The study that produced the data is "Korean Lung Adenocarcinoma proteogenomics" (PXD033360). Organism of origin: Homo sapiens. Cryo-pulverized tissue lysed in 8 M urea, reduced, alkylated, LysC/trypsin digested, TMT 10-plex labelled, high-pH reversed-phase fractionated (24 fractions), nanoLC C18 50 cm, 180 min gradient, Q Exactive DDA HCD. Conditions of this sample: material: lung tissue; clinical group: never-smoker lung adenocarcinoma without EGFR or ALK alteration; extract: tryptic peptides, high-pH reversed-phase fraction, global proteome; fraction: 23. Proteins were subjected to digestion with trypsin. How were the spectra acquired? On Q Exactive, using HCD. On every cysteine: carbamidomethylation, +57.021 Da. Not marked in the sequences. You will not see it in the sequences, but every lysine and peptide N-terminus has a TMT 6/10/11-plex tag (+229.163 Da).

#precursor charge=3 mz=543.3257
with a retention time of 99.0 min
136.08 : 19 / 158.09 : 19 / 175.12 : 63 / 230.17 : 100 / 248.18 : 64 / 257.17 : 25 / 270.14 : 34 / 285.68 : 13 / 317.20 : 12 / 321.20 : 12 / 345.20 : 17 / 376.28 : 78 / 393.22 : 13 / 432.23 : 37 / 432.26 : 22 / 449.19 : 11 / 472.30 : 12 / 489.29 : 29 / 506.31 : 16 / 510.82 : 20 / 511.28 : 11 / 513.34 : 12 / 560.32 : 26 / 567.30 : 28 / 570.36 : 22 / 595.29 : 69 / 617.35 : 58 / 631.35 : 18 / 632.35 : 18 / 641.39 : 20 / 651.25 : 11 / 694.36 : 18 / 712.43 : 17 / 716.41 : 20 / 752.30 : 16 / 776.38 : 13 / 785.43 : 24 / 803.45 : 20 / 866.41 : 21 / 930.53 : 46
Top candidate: TSAQVSLAAGHK (0.90)
Modified residues: only the fixed ones
Calculated monoisotopic mass: 1626.9459 Da
Explained intensity: 42%
Source protein: von Willebrand factor A domain-containing protein 5A (VWA5A, O00534)
Position in protein: 212-223
Organism: Homo sapiens
Order not shown by the fragments: T1-A3
Annotation:
| m/z | ion |
|---|---|
| 376.28 | y1 |
| 513.34 | y2 |
| 257.17 | y2(2+) |
| 570.36 | y3 |
| 285.68 | y3(2+) |
| 641.39 | y4 |
| 321.20 | y4(2+) |
| 712.43 | y5 |
| 506.31 | y8(2+) |
| 489.29 | b3 |
| 617.35 | b4 |
| 716.41 | b5 |
| 803.45 | b6 |
| 785.43 | b6-H2O |
| 230.17 | cleaved tag |